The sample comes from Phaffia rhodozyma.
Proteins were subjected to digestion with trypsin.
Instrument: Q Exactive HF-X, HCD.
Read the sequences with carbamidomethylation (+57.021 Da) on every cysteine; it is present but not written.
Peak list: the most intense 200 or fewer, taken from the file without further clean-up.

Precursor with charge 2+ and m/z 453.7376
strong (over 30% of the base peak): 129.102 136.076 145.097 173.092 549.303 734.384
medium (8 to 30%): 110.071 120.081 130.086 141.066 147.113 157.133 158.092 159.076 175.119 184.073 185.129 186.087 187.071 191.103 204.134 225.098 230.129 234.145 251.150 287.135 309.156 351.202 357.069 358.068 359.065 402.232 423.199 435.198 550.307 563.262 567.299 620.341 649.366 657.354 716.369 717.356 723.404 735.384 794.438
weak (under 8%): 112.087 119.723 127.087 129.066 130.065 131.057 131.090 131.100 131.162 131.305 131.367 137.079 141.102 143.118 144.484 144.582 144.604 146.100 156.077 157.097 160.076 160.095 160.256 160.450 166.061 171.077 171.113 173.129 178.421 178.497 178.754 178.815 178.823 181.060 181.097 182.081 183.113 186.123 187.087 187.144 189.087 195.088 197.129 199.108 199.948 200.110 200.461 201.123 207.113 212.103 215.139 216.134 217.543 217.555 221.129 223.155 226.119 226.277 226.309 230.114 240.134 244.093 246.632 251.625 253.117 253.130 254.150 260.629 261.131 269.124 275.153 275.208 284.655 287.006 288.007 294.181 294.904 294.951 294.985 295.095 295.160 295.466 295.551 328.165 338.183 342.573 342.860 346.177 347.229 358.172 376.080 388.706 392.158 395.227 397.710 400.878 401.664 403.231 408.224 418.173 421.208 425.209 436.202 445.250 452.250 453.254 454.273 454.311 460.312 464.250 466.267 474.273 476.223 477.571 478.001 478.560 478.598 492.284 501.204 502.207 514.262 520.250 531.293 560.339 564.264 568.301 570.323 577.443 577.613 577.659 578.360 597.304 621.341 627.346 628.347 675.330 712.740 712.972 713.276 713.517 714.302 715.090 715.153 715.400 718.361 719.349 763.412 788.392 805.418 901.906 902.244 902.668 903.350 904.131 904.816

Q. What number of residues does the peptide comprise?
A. The peptide has 9 residues.

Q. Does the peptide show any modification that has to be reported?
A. None to report.

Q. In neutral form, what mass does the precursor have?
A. That works out to 905.461 Da: (m/z − 1.00728) × 2.

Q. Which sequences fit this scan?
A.
#1 TANAPTFGK (confident, 99%)

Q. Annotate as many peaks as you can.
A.
F immonium	120.081
y1-H2O	129.102
y1-NH3	130.086
y1-NH3 13C	131.090
a2	145.097
a2 13C	146.100
y1	147.113
b2	173.092
y2-H2O	186.123
y2	204.134
b3-H2O	269.124
y5(2+)	275.153
b3	287.135
PTF-H2O internal	328.165
PTF internal	346.177
y3	351.202
b4	358.172
y5-H2O	531.293
y5	549.303
y5 13C	550.307
y6	620.341
y6 13C	621.341
y7-H2O	716.369
y7-NH3	717.356
y7-NH3 13C	718.361
y7	734.384
y7 13C	735.384
y8-NH3	788.392
y8	805.418

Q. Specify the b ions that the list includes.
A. b2, b3 and b4.

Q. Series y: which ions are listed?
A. y1, y2, y3, y5, y6, y7 and y8.

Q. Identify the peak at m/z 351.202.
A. For m/z 351.202, the assignment is y3: the last 3 residues (FGK), charge 1+.